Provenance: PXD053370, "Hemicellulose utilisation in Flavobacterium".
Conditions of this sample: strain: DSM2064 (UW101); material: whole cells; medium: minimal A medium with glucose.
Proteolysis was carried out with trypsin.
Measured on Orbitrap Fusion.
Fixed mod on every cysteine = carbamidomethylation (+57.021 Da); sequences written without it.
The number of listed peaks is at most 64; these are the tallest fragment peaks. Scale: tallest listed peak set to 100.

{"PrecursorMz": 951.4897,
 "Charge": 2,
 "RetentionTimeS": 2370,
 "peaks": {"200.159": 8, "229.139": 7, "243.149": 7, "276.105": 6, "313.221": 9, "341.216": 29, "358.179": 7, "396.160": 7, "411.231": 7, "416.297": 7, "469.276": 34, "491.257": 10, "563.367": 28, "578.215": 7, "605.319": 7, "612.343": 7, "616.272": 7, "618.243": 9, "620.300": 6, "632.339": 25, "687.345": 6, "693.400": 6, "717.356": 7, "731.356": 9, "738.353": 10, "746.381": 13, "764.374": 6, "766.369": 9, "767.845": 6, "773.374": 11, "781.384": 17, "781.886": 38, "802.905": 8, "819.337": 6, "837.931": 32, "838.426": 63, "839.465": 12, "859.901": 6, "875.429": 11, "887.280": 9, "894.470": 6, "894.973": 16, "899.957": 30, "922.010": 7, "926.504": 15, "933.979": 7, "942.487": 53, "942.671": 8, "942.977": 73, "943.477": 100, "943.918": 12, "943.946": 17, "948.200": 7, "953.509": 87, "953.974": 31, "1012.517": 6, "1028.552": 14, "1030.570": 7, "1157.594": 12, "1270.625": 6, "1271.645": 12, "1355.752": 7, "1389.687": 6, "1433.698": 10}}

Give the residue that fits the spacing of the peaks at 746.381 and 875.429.
It works out to 129.048, which fits glutamate (E) (residue mass 129.043).

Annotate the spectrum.
y3 416.297, y4 563.367, y6 839.465, y7 926.504, y10 1270.625, y11 1433.698, y11++ 717.356, y12++ 781.384, y13++ 837.931, y14++ 894.470, b3 341.216, b4 469.276, b5 632.339, b6 746.381, b7 875.429, a3 313.221, precursor-H2O++ 942.487, precursor-NH3++ 942.977, y13++ M+1 838.426, precursor-NH3++ M+1 943.477

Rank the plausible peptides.
NLLQYNETSFEFLKR
Confidence in the match: very high

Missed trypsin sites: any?
The number of missed sites is 1: after K14.

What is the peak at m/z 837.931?
m/z 837.931 corresponds to y13++, i.e. the last 13 residues (LQYNETSFEFLKR), charge 2+.

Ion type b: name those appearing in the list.
b3, b4, b5, b6 and b7.